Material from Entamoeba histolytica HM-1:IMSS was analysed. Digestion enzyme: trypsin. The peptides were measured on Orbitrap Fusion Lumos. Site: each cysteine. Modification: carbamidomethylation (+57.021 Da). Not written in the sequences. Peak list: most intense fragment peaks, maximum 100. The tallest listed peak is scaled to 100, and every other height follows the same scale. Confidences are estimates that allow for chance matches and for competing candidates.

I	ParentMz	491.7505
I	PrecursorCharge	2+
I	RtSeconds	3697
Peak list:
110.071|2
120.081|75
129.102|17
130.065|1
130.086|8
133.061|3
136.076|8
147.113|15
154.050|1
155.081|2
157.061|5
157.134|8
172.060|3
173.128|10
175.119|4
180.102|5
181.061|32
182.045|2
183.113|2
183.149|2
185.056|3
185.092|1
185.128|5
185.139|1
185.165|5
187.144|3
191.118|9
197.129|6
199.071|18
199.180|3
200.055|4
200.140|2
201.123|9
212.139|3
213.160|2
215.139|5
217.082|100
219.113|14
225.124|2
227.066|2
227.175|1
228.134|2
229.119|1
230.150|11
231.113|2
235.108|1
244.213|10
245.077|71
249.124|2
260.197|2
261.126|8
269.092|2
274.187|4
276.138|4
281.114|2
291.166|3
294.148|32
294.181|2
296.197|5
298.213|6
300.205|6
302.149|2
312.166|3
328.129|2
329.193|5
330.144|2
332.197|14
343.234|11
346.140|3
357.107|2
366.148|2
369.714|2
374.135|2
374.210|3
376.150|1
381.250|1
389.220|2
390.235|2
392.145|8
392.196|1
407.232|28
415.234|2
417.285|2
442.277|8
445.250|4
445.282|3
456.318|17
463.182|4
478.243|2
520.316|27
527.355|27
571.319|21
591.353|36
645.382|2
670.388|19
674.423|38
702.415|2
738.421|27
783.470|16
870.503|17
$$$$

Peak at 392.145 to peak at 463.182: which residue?
Subtraction gives 71.037, which matches the residue mass of alanine (A) (71.037).

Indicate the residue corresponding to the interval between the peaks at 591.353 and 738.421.
Gap: 147.068 | Match: phenylalanine (F) | Residue mass: 147.068

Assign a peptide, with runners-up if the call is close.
{"DEFALLM(+15.99)K": "almost certain"}

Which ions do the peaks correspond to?
y(1) (147.113) | y(2) (294.148) | y(3) (407.232) | y(4) (520.316) | y(5) (591.353) | y(6) (738.421) | y(6)++ (369.714) | b(2) (245.077) | b(3) (392.145) | b(4) (463.182) | y(1)-H2O (129.102) | y(1)-NH3 (130.086) | y(2)-CH4SO (230.150) | y(2)-H2O (276.138) | y(3)-CH4SO (343.234) | y(3)-H2O (389.220) | y(4)-CH4SO (456.318) | y(5)-CH4SO (527.355) | y(6)-CH4SO (674.423) | b(2)-H2O (227.066) | b(3)-H2O (374.135) | a(2) (217.082) | internal AL-CO (157.134) | internal AL (185.128) | internal FA-CO (191.118) | internal LL-CO (199.180) | internal FA (219.113) | internal LL (227.175) | internal LM(+15.99) (261.126) | internal ALL (298.213) | internal FAL (332.197) | internal LLM(+15.99) (374.210) | internal ALLM(+15.99) (445.250) | internal FALL (445.282) | imm. F (120.081)

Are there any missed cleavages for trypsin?
Zero.

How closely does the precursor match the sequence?
From the calculated m/z, 491.7493, an error of +2.4 ppm follows.

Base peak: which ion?
m/z 217.082, ion a(2), the first 2 residues (DE), charge 1+, minus CO.

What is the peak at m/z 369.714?
Peak m/z 369.714 -> y(6)++: the last 6 residues (FALLMK), charge 2+.